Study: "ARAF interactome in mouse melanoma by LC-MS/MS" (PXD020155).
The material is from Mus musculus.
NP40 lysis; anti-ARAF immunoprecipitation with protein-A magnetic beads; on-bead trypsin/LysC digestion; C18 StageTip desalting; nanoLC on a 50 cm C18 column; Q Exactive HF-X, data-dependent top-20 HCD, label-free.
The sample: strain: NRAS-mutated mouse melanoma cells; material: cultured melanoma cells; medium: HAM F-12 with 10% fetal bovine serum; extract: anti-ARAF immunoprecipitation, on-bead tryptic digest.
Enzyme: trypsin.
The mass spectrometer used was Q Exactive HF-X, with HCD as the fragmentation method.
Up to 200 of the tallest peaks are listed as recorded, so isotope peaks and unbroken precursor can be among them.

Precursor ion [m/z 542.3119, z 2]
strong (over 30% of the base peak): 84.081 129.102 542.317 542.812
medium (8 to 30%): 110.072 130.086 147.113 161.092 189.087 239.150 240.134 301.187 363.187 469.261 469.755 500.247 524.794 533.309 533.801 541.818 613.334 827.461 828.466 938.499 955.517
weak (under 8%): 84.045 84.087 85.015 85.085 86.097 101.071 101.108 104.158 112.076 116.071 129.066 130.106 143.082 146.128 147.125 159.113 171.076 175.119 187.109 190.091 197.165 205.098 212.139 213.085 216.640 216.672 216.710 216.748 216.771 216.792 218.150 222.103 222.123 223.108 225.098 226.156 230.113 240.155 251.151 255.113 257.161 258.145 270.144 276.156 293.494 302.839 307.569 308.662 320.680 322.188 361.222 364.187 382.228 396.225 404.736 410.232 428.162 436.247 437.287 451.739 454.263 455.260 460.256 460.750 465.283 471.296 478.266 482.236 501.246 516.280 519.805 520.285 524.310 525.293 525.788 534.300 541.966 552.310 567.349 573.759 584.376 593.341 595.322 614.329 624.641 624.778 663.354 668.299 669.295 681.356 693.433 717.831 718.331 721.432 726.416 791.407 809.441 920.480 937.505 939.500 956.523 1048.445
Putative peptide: KQTLLHSEK, probability 0.99
Modifications: none
Formula: C47H82N14O15
Error: +0.8 ppm
Explained intensity: 58%
Bonds covered: 8 of 8
Source protein: Protein phosphatase 1 regulatory subunit 12A (Ppp1r12a, Q9DBR7)
Position in protein: 286-294
Measured neutral mass: 1082.609 Da
Fragment ions: 84.045 is Imm-E-H2O; 84.081 is Imm-K-NH3; 85.085 is Imm-K-NH3 M+1; 86.097 is Imm-L/I; 101.071 is Imm-Q; 101.108 is a1; 110.072 is Imm-H; 129.102 is y1-H2O; 130.086 is y1-NH3; 130.106 is y1-H2O M+1; 147.113 is y1; 225.098 is internal-HS; 230.113 is internal-QT; 239.150 is b2-H2O; 240.134 is b2-NH3; 240.155 is b2-H2O M+1; 251.151 is internal-LH; 257.161 is b2; 258.145 is y2-H2O; 276.156 is y2; 361.222 is b6²⁺; 363.187 is y3; 364.187 is y3 M+1; 396.225 is b7-NH3²⁺; 404.736 is b7²⁺; 454.263 is b4-NH3; 460.256 is b8-H2O²⁺; 460.750 is b8-NH3²⁺; 465.283 is internal-TLLH; 469.261 is b8²⁺; 469.755 is y8-NH3²⁺; 471.296 is b4; 478.266 is y8²⁺; 482.236 is y4-H2O; 500.247 is y4; 501.246 is y4 M+1; 533.309 is prec-H2O²⁺; 533.801 is prec-NH3²⁺; 534.300 is prec-NH3²⁺ M+1; 567.349 is b5-NH3; 584.376 is b5; 595.322 is y5-H2O; 613.334 is y5; 721.432 is b6; 726.416 is y6; 809.441 is y7-H2O; 827.461 is y7; 828.466 is y7 M+1; 920.480 is b8-NH3; 937.505 is b8; 938.499 is y8-NH3; 939.500 is y8-NH3 M+1; 955.517 is y8; 956.523 is y8 M+1